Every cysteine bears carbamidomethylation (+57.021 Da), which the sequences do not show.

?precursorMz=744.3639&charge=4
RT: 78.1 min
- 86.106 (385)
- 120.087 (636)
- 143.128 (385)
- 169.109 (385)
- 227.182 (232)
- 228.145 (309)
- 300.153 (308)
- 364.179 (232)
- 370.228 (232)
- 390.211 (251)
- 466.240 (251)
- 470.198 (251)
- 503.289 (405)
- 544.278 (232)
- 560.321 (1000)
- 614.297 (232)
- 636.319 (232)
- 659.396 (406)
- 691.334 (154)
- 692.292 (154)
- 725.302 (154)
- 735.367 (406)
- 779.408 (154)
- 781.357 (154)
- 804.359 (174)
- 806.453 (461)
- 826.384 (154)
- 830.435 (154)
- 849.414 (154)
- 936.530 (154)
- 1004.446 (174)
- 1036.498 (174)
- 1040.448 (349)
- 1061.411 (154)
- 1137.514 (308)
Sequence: AVAGEAHVPFFSM(+15.99)GGSSFIEMFVGLGASR [0.55] / AVAGEAHVPFFSMGGSSFIEM(+15.99)FVGLGASR [0.35]
Protein match: ATP-dependent zinc metalloprotease FtsH (ftsH, P71408)
Position in protein: 222-250
Measured neutral mass: 2973.426 Da
Peak annotations (best match):
| m/z | ion |
|---|---|
| 390.211 | y4 |
| 503.289 | y5 |
| 560.321 | y6 |
| 636.319 | b7 |
| 659.396 | y7 |
| 735.367 | b8 |
| 781.357 | b16 2+ |
| 806.453 | y8 |

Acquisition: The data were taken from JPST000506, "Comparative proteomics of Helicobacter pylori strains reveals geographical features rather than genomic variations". The sample: organism: Helicobacter pylori. Cleavage enzyme: trypsin.